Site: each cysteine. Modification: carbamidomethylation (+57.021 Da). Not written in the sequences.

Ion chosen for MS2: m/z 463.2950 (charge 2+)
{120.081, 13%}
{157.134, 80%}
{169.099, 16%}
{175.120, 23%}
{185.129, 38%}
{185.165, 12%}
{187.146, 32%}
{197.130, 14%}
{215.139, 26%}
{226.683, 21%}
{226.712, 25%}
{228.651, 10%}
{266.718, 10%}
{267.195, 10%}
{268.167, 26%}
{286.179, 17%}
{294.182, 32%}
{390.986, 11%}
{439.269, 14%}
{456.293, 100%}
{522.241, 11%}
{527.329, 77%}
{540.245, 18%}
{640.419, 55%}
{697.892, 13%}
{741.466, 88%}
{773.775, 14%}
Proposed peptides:
1) ALTLAPAIR: high, 99%
Modifications: none | Chemical formula: C42H76N12O11 | Calculated monoisotopic mass: 924.5757 Da | Precursor mass error: -0.2 ppm | Matched intensity: 76% | Bond coverage: 5 of 8 | Protein: ATP-dependent RNA helicase DDX24 (DDX24, Q9GZR7) | Location: 220-228 | Neutral mass: 924.575 Da | Residues the ladder does not order: A1-L2, P6-I8
Ion assignments: a2 = 157.13, internal AP = 169.10, y1 = 175.12, b2 = 185.13, internal LT-CO = 187.15, internal LT-H2O = 197.13, internal LT = 215.14, y4²⁺ = 228.65, b3-H2O = 268.17, b3 = 286.18, y4-NH3 = 439.27, y4 = 456.29, y5 = 527.33, y6 = 640.42, y7 = 741.47

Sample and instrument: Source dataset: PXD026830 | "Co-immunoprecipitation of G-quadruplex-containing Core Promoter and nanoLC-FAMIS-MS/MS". Taxon: Homo sapiens. The digesting enzyme was trypsin. How were the spectra acquired? On Orbitrap Exploris 480, using HCD.